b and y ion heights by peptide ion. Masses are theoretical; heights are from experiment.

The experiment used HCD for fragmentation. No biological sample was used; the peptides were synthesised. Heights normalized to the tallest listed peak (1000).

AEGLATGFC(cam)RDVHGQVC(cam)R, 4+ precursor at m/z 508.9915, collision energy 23
831.883  24 "y14++"
796.364  14 "y13++"
756.357  2 "y6"
745.841  23 "y12++"
654.641  79 "y17+++"
643.796  5 "y10++"
619.298  19 "y5"
611.626  1000 "y16+++"
592.619  58 "y15+++"
589.767  5 "b11++"
554.924  218 "y14+++"
543.277  2 "b6"
532.253  5 "b10++"
531.245  70 "y13+++"
497.563  20 "y12+++"
491.230  2 "b14+++"
478.556  2 "y11+++"
442.230  7 "b5"
428.216  97 "y7++"
378.682  12 "y6++"
371.193  10 "b4"
258.108  35 "b3"
201.087  146 "b2"

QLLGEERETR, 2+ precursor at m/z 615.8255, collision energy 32
1056.532  135 "b9"
989.501  190 "y8"
955.484  473 "b8"
876.417  97 "y7"
826.442  92 "b7"
690.353  131 "y5"
405.209  84 "y3"
355.234  83 "b3"
345.680  124 "y5++"
276.167  1000 "y2"
242.150  329 "b2"
175.119  433 "y1"

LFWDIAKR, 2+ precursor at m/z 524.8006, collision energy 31
935.510  148 "y7"
788.441  1000 "y6"
675.350  4 "b5"
602.362  423 "y5"
562.266  28 "b4"
487.335  233 "y4"
468.259  307 "y7++"
447.239  14 "b3"
394.724  274 "y6++"
374.251  104 "y3"
303.214  29 "y2"
261.160  166 "b2"
175.119  90 "y1"

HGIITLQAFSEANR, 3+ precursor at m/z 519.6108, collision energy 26
922.438  205 "y8"
834.483  570 "b8"
794.379  592 "y7"
763.446  301 "b7"
723.342  653 "y6"
635.388  385 "b6"
576.274  1000 "y5"
522.303  617 "b5"
489.242  317 "y4"
421.256  129 "b4"
417.745  249 "b8++"
382.227  338 "b7++"
362.175  138 "y6++"
360.199  225 "y3"
318.197  169 "b6++"
175.119  130 "y1"

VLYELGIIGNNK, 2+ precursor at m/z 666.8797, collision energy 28
1120.600  915 "y10"
957.536  341 "y9"
828.494  522 "y8"
715.410  739 "y7"
675.371  208 "b6"
658.388  474 "y6"
545.304  250 "y5"
505.266  222 "b4"
432.220  286 "y4"
375.199  157 "y3"
261.156  479 "y2"
213.160  626 "b2"
147.113  1000 "y1"

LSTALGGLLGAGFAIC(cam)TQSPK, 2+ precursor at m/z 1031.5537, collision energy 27
1576.815  404 "y16"
1349.688  670 "y13"
1236.604  1000 "y12"
1179.583  194 "y11"
1108.546  506 "y10"
904.456  170 "y8"
833.419  139 "y7"
826.503  161 "b9"
720.334  209 "y6"
713.419  225 "b8"
560.304  142 "y5"
486.292  274 "b5"
373.208  367 "b4"
331.198  248 "y3"
244.166  293 "y2"

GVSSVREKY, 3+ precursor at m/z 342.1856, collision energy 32
781.420  263 "y6"
694.388  393 "y5"
595.320  271 "y4"
434.730  130 "y7++"
391.214  111 "y6++"
310.176  269 "y2"
244.129  70 "b3"
182.081  1000 "y1"
157.097  182 "b2"

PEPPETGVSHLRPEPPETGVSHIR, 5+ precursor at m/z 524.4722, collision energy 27
1092.580  21 "y10"
1004.492  30 "b19++"
995.527  31 "y9"
906.479  44 "y16++"
898.474  51 "y8"
812.410  241 "b15++"
794.434  33 "y14++"
769.432  146 "y7"
765.733  140 "y21+++"
763.884  26 "b14++"
737.892  44 "y13++"
733.382  40 "y20+++"
708.320  170 "b7"
703.020  65 "b20+++"
699.362  115 "b13++"
690.368  146 "y19+++"
669.997  108 "b19+++"
668.384  198 "y6"
656.685  234 "y18+++"
650.990  46 "b18+++"
650.836  210 "b12++"
637.678  32 "y17+++"
617.307  34 "b17+++"
611.362  66 "y5"
611.315  21 "y11++"
604.655  285 "y16+++"
575.645  162 "y15+++"
550.251  73 "b5"
546.793  163 "y10++"
541.942  209 "b15+++"
529.958  73 "y14+++"
516.243  212 "b10++"
512.294  604 "y4"
509.591  86 "b14+++"
498.267  46 "y9++"
466.577  139 "b13+++"
434.226  77 "b12+++"
425.262  189 "y3"
421.208  45 "b4"
385.219  200 "y7++"
334.696  84 "y6++"
324.155  141 "b3"
306.185  67 "y5++"
288.203  91 "y2"
257.149  59 "y7+++"
256.651  219 "y4++"
227.103  1000 "b2"
213.135  60 "y3++"
175.119  86 "y1"

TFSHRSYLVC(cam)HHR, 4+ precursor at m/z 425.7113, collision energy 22
708.336  6 "y5"
694.830  7 "b11++"
626.301  7 "b10++"
609.267  34 "y4"
536.261  14 "y8++"
533.597  219 "y12+++"
509.242  16 "b12+++"
496.751  6 "b8++"
484.574  1000 "y11+++"
455.563  81 "y10+++"
449.237  25 "y3"
411.214  5 "y6++"
409.877  8 "y9+++"
354.672  5 "y5++"
312.178  31 "y2"
305.137  9 "y4++"
249.123  57 "b2"
225.122  5 "y3++"
175.119  27 "y1"
156.593  7 "y2++"